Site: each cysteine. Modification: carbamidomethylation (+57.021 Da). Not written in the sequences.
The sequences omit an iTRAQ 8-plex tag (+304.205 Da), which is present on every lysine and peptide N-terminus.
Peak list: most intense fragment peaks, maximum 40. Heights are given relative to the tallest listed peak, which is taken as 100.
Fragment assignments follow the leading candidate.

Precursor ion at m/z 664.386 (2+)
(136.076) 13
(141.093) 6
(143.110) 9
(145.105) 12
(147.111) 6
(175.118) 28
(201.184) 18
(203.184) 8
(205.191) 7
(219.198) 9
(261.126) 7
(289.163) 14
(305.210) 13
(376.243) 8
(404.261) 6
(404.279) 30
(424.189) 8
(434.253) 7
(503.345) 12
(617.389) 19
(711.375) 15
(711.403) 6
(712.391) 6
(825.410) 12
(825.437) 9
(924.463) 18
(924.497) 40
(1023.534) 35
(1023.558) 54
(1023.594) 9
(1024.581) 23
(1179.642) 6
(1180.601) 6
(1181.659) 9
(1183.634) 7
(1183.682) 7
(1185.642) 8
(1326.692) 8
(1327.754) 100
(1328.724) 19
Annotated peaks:
mz,ion
136.076,Imm-Y
175.118,y1
305.210,intact tag
404.279,b1
503.345,b2
617.389,b3
711.375,y5
825.437,y6
924.497,y7
1023.534,b6-NH3
1327.754,precursor
Putative peptide: VVNPYYLR (prob. 98%)
Calculated mass: 1326.7603 Da
Bond coverage: 4 of 7
Residues the ladder does not order: P4-L7

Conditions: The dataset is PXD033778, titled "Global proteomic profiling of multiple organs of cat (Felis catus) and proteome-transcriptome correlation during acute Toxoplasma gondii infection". The sample was taken from Felis catus. Conditions of this sample: time: 7 days post-infection. The protein sample was treated with trypsin for digestion. Analysis was carried out on TripleTOF 5600.